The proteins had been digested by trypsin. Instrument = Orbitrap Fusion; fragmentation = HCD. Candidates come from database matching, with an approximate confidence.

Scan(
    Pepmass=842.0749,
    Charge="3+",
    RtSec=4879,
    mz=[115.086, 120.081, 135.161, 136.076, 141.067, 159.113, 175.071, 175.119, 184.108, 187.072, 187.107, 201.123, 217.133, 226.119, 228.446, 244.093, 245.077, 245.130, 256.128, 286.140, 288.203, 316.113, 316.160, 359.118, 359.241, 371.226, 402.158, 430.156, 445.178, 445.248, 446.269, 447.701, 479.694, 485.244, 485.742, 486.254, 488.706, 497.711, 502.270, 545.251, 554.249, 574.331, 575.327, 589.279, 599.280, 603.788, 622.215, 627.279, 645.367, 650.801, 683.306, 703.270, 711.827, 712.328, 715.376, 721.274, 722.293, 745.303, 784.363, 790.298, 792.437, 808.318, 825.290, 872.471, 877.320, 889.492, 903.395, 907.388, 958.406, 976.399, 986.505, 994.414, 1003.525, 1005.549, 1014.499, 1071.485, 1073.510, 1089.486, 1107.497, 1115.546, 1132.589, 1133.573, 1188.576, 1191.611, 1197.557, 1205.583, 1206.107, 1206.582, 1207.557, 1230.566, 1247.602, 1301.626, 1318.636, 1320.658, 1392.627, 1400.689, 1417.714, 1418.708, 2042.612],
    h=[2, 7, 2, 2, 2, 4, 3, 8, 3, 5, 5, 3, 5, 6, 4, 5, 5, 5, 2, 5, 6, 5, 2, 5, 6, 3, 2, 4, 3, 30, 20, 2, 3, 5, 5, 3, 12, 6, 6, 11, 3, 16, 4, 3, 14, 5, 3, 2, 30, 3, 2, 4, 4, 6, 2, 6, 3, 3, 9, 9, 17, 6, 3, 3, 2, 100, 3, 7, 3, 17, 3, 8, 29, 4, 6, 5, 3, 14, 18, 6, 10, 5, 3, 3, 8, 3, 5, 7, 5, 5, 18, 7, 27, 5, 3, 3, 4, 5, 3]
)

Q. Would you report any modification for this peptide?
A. Yes, deamidation on N3.

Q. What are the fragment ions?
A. 175.12 (y1); 288.20 (y2); 359.24 (y3); 446.27 (y4); 574.33 (y5); 645.37 (y6); 792.44 (y7); 889.49 (y8); 445.25 (y8++); 1003.53 (y9); 502.27 (y9++); 1132.59 (y10); 1247.60 (y11); 1318.64 (y12); 1417.71 (y13); 187.11 (b2); 721.27 (b8); 808.32 (b9); 907.39 (b10); 994.41 (b11); 1107.50 (b12); 1206.58 (b13); 1392.63 (b15); 872.47 (y8-NH3); 986.51 (y9-NH3); 1115.55 (y10-NH3); 1230.57 (y11-NH3); 1301.63 (y12-NH3); 1400.69 (y13-NH3); 703.27 (b8-H2O); 790.30 (b9-H2O); 976.40 (b11-H2O); 1089.49 (b12-H2O); 159.11 (a2); 187.07 (int AD); 201.12 (int SL); 217.13 (int PF-CO); 244.09 (int EN); 245.08 (int DE); 245.13 (int PF); 286.14 (int VAD); 316.11 (int ADE); 359.12 (int DEN); 371.23 (int SLVA); 430.16 (int ADEN); 120.08 (imm(F)); 1418.71 (y13 iso1)

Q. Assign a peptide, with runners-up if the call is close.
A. VSN[Deamidated]SGGSMSVSLVADENPFAQSALR
Reliability: fairly confident
Runners-up: none in contention

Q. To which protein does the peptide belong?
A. Gelsolin (Gsn, Q68FP1), residues 301 to 325.